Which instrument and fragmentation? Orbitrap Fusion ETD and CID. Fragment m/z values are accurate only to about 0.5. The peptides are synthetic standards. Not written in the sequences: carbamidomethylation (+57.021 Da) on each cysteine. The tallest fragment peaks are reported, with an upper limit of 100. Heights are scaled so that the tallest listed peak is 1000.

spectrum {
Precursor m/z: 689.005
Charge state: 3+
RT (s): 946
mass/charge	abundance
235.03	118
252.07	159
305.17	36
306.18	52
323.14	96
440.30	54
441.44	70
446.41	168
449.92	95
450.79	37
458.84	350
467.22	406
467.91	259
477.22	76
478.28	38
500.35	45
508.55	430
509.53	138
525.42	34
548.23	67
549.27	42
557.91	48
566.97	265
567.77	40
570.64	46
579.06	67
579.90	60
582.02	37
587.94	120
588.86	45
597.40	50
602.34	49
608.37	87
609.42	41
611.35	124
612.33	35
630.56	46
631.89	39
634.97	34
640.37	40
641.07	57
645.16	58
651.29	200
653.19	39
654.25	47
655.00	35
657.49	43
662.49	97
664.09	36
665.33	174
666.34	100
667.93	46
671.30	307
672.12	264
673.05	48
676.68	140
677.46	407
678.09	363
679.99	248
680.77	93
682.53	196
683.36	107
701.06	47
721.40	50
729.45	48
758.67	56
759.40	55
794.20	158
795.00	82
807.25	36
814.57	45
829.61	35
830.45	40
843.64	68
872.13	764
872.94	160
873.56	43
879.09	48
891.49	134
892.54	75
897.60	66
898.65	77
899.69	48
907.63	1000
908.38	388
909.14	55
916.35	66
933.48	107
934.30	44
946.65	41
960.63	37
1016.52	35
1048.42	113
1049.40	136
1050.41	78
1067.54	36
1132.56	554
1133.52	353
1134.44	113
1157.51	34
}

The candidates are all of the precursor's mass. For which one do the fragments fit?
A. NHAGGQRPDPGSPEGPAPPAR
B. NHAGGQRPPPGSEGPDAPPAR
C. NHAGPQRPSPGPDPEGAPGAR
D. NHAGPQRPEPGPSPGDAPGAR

A - NHAGGQRPDPGSPEGPAPPAR.

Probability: 99%
Assigned peaks: 440.30 y4, 608.37 y6, 665.33 y7, 794.20 y8, 891.49 y9, 446.41 y9^2+, 1132.56 y12, 566.97 y12^2+, 872.13 y18^2+, 907.63 y19^2+, 651.29 y20^3+, 252.07 b2, 323.14 b3, 721.40 b7, 933.48 b9, 467.22 b9^2+, 587.94 b12^2+, 729.45 b15^2+, 235.03 b2-NH3, 548.23 b6-NH3, 609.42 y6 13C, 666.34 y7 13C, 795.00 y8 13C, 892.54 y9 13C, 934.30 b9 13C, 1133.52 y12 13C